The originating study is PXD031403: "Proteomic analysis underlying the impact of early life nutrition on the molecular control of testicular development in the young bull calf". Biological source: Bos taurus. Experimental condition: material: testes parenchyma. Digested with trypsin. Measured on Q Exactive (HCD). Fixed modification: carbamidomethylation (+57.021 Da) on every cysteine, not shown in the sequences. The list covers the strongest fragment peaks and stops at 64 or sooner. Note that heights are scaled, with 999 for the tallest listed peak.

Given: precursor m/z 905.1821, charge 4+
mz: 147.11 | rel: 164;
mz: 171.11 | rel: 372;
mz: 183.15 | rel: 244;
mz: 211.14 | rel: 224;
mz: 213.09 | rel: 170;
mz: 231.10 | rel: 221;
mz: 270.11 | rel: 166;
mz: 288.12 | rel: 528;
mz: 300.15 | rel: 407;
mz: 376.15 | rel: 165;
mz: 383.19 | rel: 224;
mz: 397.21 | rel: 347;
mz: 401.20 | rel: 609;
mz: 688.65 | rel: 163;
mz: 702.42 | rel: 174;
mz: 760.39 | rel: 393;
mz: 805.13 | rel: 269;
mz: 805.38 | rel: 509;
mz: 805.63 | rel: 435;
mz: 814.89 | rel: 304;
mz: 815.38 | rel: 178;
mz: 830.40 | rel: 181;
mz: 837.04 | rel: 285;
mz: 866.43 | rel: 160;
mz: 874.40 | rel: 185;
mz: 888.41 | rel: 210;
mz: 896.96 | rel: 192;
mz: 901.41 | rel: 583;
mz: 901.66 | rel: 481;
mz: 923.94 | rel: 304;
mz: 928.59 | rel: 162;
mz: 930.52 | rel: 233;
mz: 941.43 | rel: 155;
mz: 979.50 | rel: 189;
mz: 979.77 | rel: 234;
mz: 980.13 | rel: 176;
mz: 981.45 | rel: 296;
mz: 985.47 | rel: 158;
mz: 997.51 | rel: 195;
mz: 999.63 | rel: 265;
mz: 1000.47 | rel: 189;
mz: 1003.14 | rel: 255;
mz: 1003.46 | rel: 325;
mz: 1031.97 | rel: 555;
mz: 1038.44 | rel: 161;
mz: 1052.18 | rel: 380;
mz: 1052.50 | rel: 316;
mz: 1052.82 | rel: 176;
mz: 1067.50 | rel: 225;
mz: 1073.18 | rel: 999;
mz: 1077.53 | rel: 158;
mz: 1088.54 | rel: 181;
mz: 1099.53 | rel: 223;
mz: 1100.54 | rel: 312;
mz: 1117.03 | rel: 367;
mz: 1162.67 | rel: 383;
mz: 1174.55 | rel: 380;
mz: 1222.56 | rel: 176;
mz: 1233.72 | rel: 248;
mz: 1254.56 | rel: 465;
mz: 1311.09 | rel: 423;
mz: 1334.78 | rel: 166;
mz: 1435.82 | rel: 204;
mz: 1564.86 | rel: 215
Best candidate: IGETPLADSILCDGLTDAFHNYHM[+15.9949]GITAENVAR (fairly high)
Theoretical neutral mass: 3616.6926 Da | Error: +1.8 ppm | Share of listed intensity explained: 52% | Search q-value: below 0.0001 | Organism: Bos taurus | Order not shown by the fragments: I1-G2, P5-L6, A7-I10, G14-L15, H20-H23, M24-I26, T27-R33
Peak assignments: 760.39 is y_7, 1077.53 is y_10, 814.89 is y_14²⁺, 888.41 is y_15²⁺, 923.94 is y_16²⁺, 981.45 is y_17²⁺, 1031.97 is y_18²⁺, 1117.03 is y_20²⁺, 1174.55 is y_21²⁺, 1254.56 is y_22²⁺, 1311.09 is y_23²⁺, 874.40 is y_23³⁺, 1003.14 is y_27³⁺, 1073.18 is y_29³⁺, 171.11 is b_2, 300.15 is b_3, 401.20 is b_4, 997.51 is b_10, 1222.56 is y_22-CH4SO²⁺, 383.19 is b_4-H2O, 866.43 is b_9-H2O, 979.50 is b_10-H2O, 183.15 is PL-CO internal, 211.14 is PL internal, 213.09 is ET-H2O internal, 231.10 is ET internal, 270.11 is GET-H2O internal, 288.12 is GET internal, 397.21 is PLAD internal